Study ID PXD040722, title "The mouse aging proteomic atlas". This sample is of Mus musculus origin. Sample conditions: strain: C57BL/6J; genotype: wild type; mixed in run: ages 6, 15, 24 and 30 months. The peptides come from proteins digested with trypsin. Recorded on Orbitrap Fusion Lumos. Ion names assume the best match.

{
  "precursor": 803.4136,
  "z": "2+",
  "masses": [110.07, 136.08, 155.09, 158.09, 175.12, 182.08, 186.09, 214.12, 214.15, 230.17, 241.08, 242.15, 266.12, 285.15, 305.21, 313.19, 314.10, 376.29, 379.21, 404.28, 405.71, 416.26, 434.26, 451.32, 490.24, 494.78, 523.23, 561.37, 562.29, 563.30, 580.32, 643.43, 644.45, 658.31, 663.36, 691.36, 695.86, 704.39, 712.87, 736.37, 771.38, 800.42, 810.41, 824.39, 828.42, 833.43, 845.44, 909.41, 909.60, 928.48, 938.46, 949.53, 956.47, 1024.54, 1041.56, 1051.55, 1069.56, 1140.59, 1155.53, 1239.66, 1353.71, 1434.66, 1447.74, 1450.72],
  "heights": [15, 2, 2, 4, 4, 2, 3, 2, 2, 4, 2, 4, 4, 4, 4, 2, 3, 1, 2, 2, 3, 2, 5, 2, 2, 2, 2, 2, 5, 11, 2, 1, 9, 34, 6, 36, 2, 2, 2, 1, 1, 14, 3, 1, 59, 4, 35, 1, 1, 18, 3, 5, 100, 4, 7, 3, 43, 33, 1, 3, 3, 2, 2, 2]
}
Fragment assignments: y1+ at 182.08, b1+ at 434.26, b2+ at 563.30, b3+ at 691.36, b4+ at 828.42, b5+ at 956.47, b6+ at 1069.56, b7+ at 1140.59, b8+ at 1239.66, b9+ at 1353.71, b10++ at 712.87, b4-H2O+ at 810.41, b5-H2O+ at 938.46, b6-H2O+ at 1051.55, b7-NH3++ at 562.29, a3+ at 663.36, a4+ at 800.42, a5+ at 928.48, a6+ at 1041.56, int. NA-CO at 158.09, int. NA at 186.09, int. VN at 214.12, int. QL-CO at 214.15, int. QL at 242.15, int. QH at 266.12, int. AVN at 285.15, int. QLA at 313.19, int. HQL at 379.21, int. EQHQ at 523.23, H immonium at 110.07, Y immonium at 136.08, tag ion at 305.21
Peptide matches:
* (tmtpro)-EEQHQLAVNAY: almost certain
Elemental formula: C64[13C]7H109N17[15N]2O23 | Theoretical neutral mass: 1604.8119 Da | Explained intensity: 74% | Bonds covered: 10 of 10 | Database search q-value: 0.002 | Organism: Mus musculus | Measured neutral mass: 1604.813 Da | Peptide ends: one end was not made by the enzyme | Residues the ladder does not order: none